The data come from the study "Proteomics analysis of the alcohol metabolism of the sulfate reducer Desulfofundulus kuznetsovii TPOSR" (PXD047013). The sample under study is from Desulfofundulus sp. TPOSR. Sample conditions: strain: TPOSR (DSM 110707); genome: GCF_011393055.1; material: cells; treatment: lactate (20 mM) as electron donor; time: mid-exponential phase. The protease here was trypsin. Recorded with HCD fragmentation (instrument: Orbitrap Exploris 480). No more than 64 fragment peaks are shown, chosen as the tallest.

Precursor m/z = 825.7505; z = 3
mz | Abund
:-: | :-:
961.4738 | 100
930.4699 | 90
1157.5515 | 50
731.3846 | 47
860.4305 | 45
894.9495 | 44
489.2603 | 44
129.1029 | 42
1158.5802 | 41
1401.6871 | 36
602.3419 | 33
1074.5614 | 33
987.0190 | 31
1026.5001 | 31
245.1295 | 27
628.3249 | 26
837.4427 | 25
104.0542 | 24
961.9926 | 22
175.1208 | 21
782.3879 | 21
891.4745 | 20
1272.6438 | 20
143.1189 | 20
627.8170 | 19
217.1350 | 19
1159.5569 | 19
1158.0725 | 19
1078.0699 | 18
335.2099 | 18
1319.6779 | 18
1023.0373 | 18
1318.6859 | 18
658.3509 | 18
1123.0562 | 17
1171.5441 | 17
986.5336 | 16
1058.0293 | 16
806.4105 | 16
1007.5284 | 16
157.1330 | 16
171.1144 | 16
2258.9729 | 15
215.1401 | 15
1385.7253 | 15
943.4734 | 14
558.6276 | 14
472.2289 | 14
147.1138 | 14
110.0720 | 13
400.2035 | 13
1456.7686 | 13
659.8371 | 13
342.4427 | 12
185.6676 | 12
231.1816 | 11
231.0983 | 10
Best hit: GTMELLHPFMPFITEEIWQR, secure
Modifications: none
Molecular formula: C115H171N27O30S2
Theoretical neutral mass: 2474.2127 Da
Precursor mass error: +6.9 ppm
Explained intensity: 45%
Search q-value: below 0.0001
Annotated peaks: {"M immonium": 104.0542, "H immonium": 110.0720, "y1": 175.1208, "int(IT)": 215.1401, "int(TE)": 231.0983, "y3^2+": 245.1295, "y3-NH3": 472.2289, "y3": 489.2603, "y4": 602.3419, "y10^2+": 659.8371, "y5": 731.3846, "b7": 782.3879, "y6": 860.4305, "y7-H2O": 943.4734, "y7": 961.4738, "b9": 1026.5001, "y8": 1074.5614, "b10": 1157.5515, "y10": 1318.6859, "y10 13C": 1319.6779, "b12": 1401.6871}